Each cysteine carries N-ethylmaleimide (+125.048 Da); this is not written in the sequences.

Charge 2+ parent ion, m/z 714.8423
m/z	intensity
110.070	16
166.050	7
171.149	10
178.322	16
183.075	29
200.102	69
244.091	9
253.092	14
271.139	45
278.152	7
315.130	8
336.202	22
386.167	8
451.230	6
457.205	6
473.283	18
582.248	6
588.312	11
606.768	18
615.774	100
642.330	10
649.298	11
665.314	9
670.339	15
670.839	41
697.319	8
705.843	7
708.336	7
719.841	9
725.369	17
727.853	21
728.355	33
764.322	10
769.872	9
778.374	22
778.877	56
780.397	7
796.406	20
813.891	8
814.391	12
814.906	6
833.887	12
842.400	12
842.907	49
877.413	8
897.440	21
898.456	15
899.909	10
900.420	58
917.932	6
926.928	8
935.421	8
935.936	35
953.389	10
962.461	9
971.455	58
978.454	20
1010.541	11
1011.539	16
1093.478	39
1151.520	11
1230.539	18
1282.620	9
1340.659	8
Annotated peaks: {"y2": 278.152, "y5": 649.298, "y6": 764.322, "y7": 877.413, "y8": 978.454, "y9": 1093.478, "y10": 1230.539, "y10^2+": 615.774, "y11^2+": 665.314, "b3": 336.202, "b4": 451.230, "b7": 780.397, "b10": 1151.520, "y10-18^2+": 606.768, "a2": 171.149, "p-18^2+": 705.843, "imm. H": 110.070}
Peptide call: VVHDTLDQNEMK
Probability correct: 99%
Alternative assignments: -
Modifications: none; Chemical formula: C59H97N17O22S; Precursor mass error: -1.0 ppm; Cleavages seen: 8 of 11; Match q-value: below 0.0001; Measured neutral mass: 1427.670 Da

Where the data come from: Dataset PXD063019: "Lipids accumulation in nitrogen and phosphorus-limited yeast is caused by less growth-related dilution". Species in the dataset: Yarrowia lipolytica and Rhodotorula toruloides. The proteins had been digested by trypsin. Tandem mass spectra were obtained by HCD.